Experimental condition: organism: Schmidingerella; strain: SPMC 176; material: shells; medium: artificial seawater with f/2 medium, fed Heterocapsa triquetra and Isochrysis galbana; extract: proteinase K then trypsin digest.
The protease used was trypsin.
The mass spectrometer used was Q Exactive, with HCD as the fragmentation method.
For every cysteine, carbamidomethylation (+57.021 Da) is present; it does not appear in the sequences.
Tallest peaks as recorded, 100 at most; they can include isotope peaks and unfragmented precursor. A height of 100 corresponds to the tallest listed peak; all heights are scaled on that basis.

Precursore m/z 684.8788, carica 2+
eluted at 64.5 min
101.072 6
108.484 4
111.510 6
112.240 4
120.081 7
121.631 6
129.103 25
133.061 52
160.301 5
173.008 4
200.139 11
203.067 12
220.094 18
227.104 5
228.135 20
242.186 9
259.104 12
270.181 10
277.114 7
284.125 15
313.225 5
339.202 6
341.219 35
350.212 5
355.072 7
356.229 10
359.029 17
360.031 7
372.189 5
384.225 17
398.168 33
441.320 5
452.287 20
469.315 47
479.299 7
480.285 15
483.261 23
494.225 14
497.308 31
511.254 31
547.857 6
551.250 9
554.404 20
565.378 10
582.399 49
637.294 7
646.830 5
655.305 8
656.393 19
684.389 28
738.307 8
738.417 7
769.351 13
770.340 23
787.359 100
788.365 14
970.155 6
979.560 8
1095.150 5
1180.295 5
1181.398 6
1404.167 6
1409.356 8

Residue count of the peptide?
The peptide is 13 residues long.

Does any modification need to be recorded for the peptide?
Negative.

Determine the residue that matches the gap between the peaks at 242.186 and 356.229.
The spacing of 114.043 matches asparagine (N), whose residue mass is 114.043.

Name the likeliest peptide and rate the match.
IKNLIPEGNIGSN - 99%

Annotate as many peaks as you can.
y1 at 133.06, y2 at 220.09, y3 at 277.11, y8 at 787.36, b2 at 242.19, b3 at 356.23, b4 at 469.32, b5 at 582.40, b9 at 979.56, y2-NH3 at 203.07, y3-H2O at 259.10, y4-H2O at 372.19, y8-H2O at 769.35, y8-NH3 at 770.34, b3-NH3 at 339.20, b4-NH3 at 452.29, b5-NH3 at 565.38, a4 at 441.32, a5 at 554.40, internal NL-CO at 200.14, internal PE at 227.10, internal NL at 228.14, internal PEG at 284.13, internal NLI at 341.22, internal PEGN at 398.17, internal PEGNI at 511.25, y8 iso1 at 788.37

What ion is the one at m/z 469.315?
mz=469.315; ion=b4; description=the first 4 residues (IKNL), charge 1+